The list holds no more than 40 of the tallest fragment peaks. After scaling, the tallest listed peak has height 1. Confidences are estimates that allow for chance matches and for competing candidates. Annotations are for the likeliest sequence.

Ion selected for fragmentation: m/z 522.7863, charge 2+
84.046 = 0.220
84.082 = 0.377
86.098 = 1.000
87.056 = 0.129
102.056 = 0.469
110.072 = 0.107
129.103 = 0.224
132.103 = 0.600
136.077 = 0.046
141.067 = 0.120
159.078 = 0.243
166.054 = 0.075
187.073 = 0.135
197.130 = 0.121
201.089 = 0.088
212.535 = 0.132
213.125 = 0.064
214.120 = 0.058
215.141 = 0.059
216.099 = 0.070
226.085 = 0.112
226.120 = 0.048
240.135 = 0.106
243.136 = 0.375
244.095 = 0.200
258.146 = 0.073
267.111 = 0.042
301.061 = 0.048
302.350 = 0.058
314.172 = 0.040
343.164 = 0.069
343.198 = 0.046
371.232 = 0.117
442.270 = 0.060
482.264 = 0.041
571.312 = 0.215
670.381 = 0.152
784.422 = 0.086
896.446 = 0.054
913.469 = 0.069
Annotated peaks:
132.103: y1+ +I
258.146: b2+ +KE
371.232: b3+ +I
442.270: b4+ +A
571.312: b5+ +E
670.381: b6+ +V
784.422: b7+ +N
913.469: b8+ +E
243.136: y2-H2O+
240.135: b2-H2O+
213.125: b4-NH3++
896.446: b8-NH3+
201.089: internal-AE
214.120: internal-VN
216.099: internal-NE-CO
226.085: internal-NE-H2O
244.095: internal-NE
314.172: internal-EIA
343.164: internal-EVN
84.046: immonium E-H2O
84.082: immonium K-NH3
86.098: immonium L/I
87.056: immonium N
102.056: immonium E
Proposed sequence: KEIAEVNEI
ID confidence: very strong, 99%
Calculated monoisotopic mass: 1043.5499 Da; Share of listed intensity explained: 76%; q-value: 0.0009; Source protein: Kinetochore-associated protein 1 (KNTC1, P50748); Position in protein: 1802-1810; Residues whose order the peaks leave open: K1-E2

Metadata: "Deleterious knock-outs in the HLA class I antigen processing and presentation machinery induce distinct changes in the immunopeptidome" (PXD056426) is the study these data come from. The sample under study is from Homo sapiens. Experimental condition: strain: HAP1; material: cultured cells; extract: HLA class I immunopeptides (W6/32 immunoprecipitation). These are peptides measured without any protease digest. Fragment spectra were generated by HCD and measured on Q Exactive HF.